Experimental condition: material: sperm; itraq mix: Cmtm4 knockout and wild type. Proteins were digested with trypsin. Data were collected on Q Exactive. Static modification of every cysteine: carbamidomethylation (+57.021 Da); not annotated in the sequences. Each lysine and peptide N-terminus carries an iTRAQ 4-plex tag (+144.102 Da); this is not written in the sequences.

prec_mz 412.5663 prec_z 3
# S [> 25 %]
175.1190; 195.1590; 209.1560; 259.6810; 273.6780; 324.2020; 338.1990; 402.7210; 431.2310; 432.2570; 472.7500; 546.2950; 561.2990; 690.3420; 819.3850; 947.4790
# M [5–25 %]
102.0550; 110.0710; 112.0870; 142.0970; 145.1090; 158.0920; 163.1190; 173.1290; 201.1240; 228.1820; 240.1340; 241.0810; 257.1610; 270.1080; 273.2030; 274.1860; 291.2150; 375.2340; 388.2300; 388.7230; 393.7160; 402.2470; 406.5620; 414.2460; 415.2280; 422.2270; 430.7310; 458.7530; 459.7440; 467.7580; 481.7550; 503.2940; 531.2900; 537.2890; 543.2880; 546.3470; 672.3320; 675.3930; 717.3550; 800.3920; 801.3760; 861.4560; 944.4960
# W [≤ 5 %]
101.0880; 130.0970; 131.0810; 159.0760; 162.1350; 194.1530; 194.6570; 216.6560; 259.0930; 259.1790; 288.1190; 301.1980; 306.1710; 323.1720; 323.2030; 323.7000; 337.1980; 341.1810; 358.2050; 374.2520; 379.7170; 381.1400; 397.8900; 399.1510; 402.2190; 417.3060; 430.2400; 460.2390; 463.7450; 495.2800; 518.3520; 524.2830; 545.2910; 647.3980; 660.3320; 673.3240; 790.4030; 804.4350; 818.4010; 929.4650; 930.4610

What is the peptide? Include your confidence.
KEEEGTVR
Match confidence: confident
Close rivals: n/a

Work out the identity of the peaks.
imm. E (102.0550), imm. R-NH3 (112.0870), internal GT-CO (131.0810), whole tag (145.1090), y1-NH3 (158.0920), internal GT (159.0760), internal TV-CO (173.1290), y1 (175.1190), internal TV (201.1240), b1++ (209.1560), internal EE-H2O (241.0810), y2-NH3 (257.1610), internal EE (259.0930), internal EGT-H2O (270.1080), b2++ (273.6780), y2 (274.1860), internal EGT (288.1190), b3++ (338.1990), y3-NH3 (358.2050), y3 (375.2340), b4-H2O++ (393.7160), b4++ (402.7210), p-H2O+++ (406.5620), y4-H2O (414.2460), y4-NH3 (415.2280), b1 (417.3060), b5-H2O++ (422.2270), b5++ (431.2310), y4 (432.2570), b6-H2O++ (472.7500), b6++ (481.7550), a2 (518.3520), b7++ (531.2900), y5-H2O (543.2880), b2 (546.3470), y5 (561.2990), a3 (647.3980), y6-H2O (672.3320), b3 (675.3930), y6 (690.3420), y7-H2O (801.3760), b4 (804.4350), y7 (819.3850), b5 (861.4560), b6-H2O (944.4960)

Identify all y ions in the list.
y1, y2, y3, y4, y5, y6 and y7.

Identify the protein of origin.
Uncharacterized protein (Svip, Q3TYK1), residues 126 to 133.